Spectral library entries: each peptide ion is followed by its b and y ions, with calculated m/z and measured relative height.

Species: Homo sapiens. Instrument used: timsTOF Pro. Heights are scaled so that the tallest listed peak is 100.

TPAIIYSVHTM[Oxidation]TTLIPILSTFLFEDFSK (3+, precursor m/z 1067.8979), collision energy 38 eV
	270.145: 94 (b3)
	772.351: 40 (y6)
	772.406: 48 (y13²⁺)
	773.403: 100 (b14²⁺)
	828.948: 38 (y14²⁺)
	829.945: 41 (b15²⁺)
	885.435: 15 (y7)
	991.555: 65 (b18²⁺)
	1032.504: 33 (y8)
	1215.671: 56 (b22²⁺)
	1220.583: 35 (y10)

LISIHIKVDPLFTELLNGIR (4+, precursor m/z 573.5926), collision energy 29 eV
	314.207: 36 (b3)
	345.224: 43 (y3)
	459.267: 46 (y4)
	510.316: 51 (b9²⁺)
	572.352: 100 (y5)
	685.436: 32 (y6)
	688.919: 43 (b12²⁺)
	803.964: 42 (b14²⁺)
	814.478: 65 (y7)
	860.506: 26 (b15²⁺)

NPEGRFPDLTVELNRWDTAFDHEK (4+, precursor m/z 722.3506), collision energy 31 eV
	341.146: 41 (b3)
	413.214: 41 (y3)
	457.212: 47 (b8²⁺)
	513.754: 43 (b9²⁺)
	528.241: 73 (y4)
	554.268: 69 (b5)
	564.278: 48 (b10²⁺)
	652.805: 99 (y10²⁺)
	675.310: 87 (y5)
	678.333: 49 (b12²⁺)
	701.337: 78 (b6)
	709.826: 94 (y11²⁺)
	746.347: 60 (y6)
	766.368: 59 (y12²⁺)
	830.889: 100 (y13²⁺)
	847.394: 53 (y7)
	880.424: 61 (y14²⁺)
	913.416: 32 (b8)
	930.947: 57 (y15²⁺)
	962.987: 65 (b16²⁺)
	987.489: 41 (y16²⁺)
	1045.003: 65 (y17²⁺)
	1093.529: 44 (y18²⁺)
	1127.548: 45 (b10)
	1148.501: 31 (y9)

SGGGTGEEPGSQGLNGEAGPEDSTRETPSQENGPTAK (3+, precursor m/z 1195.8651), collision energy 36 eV
	546.215: 72 (b7)
	675.258: 50 (b8)
	707.850: 20 (y13²⁺)
	829.332: 69 (b10)
	1028.501: 23 (y10)
	1407.642: 100 (y28²⁺)

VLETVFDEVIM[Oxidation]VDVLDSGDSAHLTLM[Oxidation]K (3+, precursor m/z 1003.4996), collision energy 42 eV
	407.232: 64 (y3)
	542.318: 72 (b5)
	621.364: 25 (y5)
	804.414: 58 (b7)
	988.987: 74 (y18²⁺)
	1038.521: 81 (y19²⁺)
	1234.090: 80 (y22²⁺)
	1283.624: 100 (y23²⁺)

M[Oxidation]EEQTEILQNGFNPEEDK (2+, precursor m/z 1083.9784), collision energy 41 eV
	262.140: 70 (y2)
	391.182: 74 (y3)
	406.128: 10 (b3)
	617.278: 100 (y5)
	635.234: 87 (b5)
	731.321: 45 (y6)
	877.361: 25 (b7)
	935.411: 57 (y8)
	990.445: 31 (b8)
	1049.453: 24 (y9)
	1118.503: 40 (b9)
	1177.512: 64 (y10)

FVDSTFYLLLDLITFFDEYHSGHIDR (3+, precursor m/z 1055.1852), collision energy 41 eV
	247.144: 88 (b2)
	290.146: 38 (y2)
	362.171: 100 (b3)
	403.230: 52 (y3)
	449.203: 73 (b4)
	492.736: 26 (y8²⁺)
	540.289: 24 (y4)
	550.251: 82 (b5)
	557.257: 45 (y9²⁺)
	597.310: 35 (y5)
	614.771: 41 (y10²⁺)
	684.342: 51 (y6)
	688.305: 33 (y11²⁺)
	697.319: 56 (b6)
	761.839: 49 (y12²⁺)
	812.363: 84 (y13²⁺)
	821.401: 30 (y7)
	860.383: 79 (b7)
	868.905: 43 (y14²⁺)
	925.447: 54 (y15²⁺)
	973.467: 68 (b8)
	982.961: 76 (y16²⁺)
	984.465: 46 (y8)
	1039.503: 57 (y17²⁺)
	1086.551: 50 (b9)
	1096.045: 55 (y18²⁺)
	1113.507: 35 (y9)
	1152.587: 30 (y19²⁺)
	1199.635: 27 (b10)
	1228.534: 13 (y10)
	1234.118: 19 (y20²⁺)
	1307.652: 45 (y21²⁺)
	1314.662: 23 (b11)
	1358.176: 29 (y22²⁺)
	1375.603: 19 (y11)
	1401.692: 39 (y23²⁺)
	1427.746: 19 (b12)
	1459.206: 33 (y24²⁺)
	1522.671: 8 (y12)
	1623.719: 11 (y13)

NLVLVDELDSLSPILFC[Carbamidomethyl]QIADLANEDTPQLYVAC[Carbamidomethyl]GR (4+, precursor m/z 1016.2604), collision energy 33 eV
	327.203: 69 (b3)
	463.208: 55 (y4)
	532.271: 70 (y9²⁺)
	539.355: 38 (b5)
	562.277: 18 (y5)
	640.309: 43 (y11²⁺)
	654.382: 82 (b6)
	725.340: 29 (y6)
	761.851: 76 (y13²⁺)
	946.944: 68 (y17²⁺)
	1003.486: 53 (y18²⁺)
	1011.536: 38 (b9)
	1063.535: 60 (y9)
	1067.515: 100 (y19²⁺)
	1098.568: 66 (b10)
	1211.652: 44 (b11)
	1221.065: 55 (y21²⁺)
	1279.610: 8 (y11)
	1298.684: 30 (b12)
	1621.905: 46 (b15)

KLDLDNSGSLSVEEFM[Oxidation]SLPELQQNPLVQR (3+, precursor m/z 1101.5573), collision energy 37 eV
	303.178: 49 (y2)
	402.246: 28 (y3)
	491.775: 53 (y8²⁺)
	612.383: 48 (y5)
	661.365: 87 (y11²⁺)
	717.907: 48 (y12²⁺)
	726.426: 45 (y6)
	761.423: 57 (y13²⁺)
	843.421: 10 (b8)
	854.484: 33 (y7)
	891.417: 57 (b16²⁺)
	930.453: 30 (b9)
	934.933: 15 (b17²⁺)
	972.996: 62 (y16²⁺)
	982.543: 21 (y8)
	991.475: 53 (b18²⁺)
	1043.537: 16 (b10)
	1104.522: 64 (b20²⁺)
	1224.670: 6 (y10)
	1225.094: 100 (b22²⁺)
	1230.626: 35 (y21²⁺)
	1289.123: 27 (b23²⁺)
	1321.722: 34 (y11)
	1500.747: 63 (b27²⁺)